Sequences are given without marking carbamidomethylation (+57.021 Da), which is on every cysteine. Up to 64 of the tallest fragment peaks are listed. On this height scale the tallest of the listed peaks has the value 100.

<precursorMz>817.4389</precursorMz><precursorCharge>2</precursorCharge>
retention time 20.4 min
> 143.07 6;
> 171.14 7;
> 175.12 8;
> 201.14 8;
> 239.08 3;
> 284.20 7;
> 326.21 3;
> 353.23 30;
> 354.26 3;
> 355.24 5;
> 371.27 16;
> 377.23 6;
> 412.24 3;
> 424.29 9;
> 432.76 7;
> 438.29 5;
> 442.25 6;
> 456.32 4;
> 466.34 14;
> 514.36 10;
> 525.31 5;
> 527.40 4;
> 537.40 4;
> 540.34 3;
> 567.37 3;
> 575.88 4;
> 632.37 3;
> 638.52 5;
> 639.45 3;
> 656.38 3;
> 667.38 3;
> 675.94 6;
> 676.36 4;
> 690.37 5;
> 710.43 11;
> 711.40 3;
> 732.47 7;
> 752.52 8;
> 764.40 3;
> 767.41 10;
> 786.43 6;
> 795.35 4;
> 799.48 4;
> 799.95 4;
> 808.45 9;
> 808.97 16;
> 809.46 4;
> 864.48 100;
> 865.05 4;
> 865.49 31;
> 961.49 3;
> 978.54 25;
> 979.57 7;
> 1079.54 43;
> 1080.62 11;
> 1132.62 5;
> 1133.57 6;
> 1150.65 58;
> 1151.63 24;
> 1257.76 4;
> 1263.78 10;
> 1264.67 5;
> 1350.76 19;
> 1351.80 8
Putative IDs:
1. GIISIATNPGPVHSDR (0.99)
Elemental formula: C70H116N22O23; Error: +3.0 ppm; Share of listed intensity explained: 78%; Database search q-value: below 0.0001; From protein: Short-chain dehydrogenase/reductase SDR (Nmar_1043, A9A3K7); Protein positions: 188-203; Observed mass: 1632.863 Da
Annotated peaks:
> 143.07 6 [a2];
> 171.14 7 [b2];
> 175.12 8 [y1];
> 201.14 8 [unassigned];
> 239.08 3 [unassigned];
> 284.20 7 [b3];
> 326.21 3 [unassigned];
> 353.23 30 [b4-H2O];
> 354.26 3 [unassigned];
> 355.24 5 [unassigned];
> 371.27 16 [b4];
> 377.23 6 [y3];
> 412.24 3 [unassigned];
> 424.29 9 [unassigned];
> 432.76 7 [y8++];
> 438.29 5 [unassigned];
> 442.25 6 [unassigned];
> 456.32 4 [a5];
> 466.34 14 [b5-H2O];
> 514.36 10 [y4];
> 525.31 5 [unassigned];
> 527.40 4 [a6];
> 537.40 4 [b6-H2O];
> 540.34 3 [y10++];
> 567.37 3 [unassigned];
> 575.88 4 [y11++];
> 632.37 3 [y12++];
> 638.52 5 [b7-H2O];
> 639.45 3 [unassigned];
> 656.38 3 [b7];
> 667.38 3 [unassigned];
> 675.94 6 [y13++];
> 676.36 4 [unassigned];
> 690.37 5 [unassigned];
> 710.43 11 [y6];
> 711.40 3 [y6 13C];
> 732.47 7 [y14++];
> 752.52 8 [b8-H2O];
> 764.40 3 [unassigned];
> 767.41 10 [y7];
> 786.43 6 [unassigned];
> 795.35 4 [unassigned];
> 799.48 4 [unassigned];
> 799.95 4 [unassigned];
> 808.45 9 [parent-H2O++];
> 808.97 16 [unassigned];
> 809.46 4 [unassigned];
> 864.48 100 [y8];
> 865.05 4 [unassigned];
> 865.49 31 [unassigned];
> 961.49 3 [y9-NH3];
> 978.54 25 [y9];
> 979.57 7 [y9 13C];
> 1079.54 43 [y10];
> 1080.62 11 [y10 13C];
> 1132.62 5 [y11-H2O];
> 1133.57 6 [y11-NH3];
> 1150.65 58 [y11];
> 1151.63 24 [y11 13C];
> 1257.76 4 [b13];
> 1263.78 10 [y12];
> 1264.67 5 [y12 13C];
> 1350.76 19 [y13];
> 1351.80 8 [y13 13C]

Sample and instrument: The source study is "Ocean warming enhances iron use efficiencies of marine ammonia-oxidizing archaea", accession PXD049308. The specimen is from Nitrosopumilus maritimus SCM1. Sample conditions: strain: SCM1; material: whole cells; medium: trace metal clean medium with 1 mM ammonia. Peptides were produced with trypsin as the protease. The instrument was Orbitrap Fusion. Fragment tolerance: 0.5 m/z.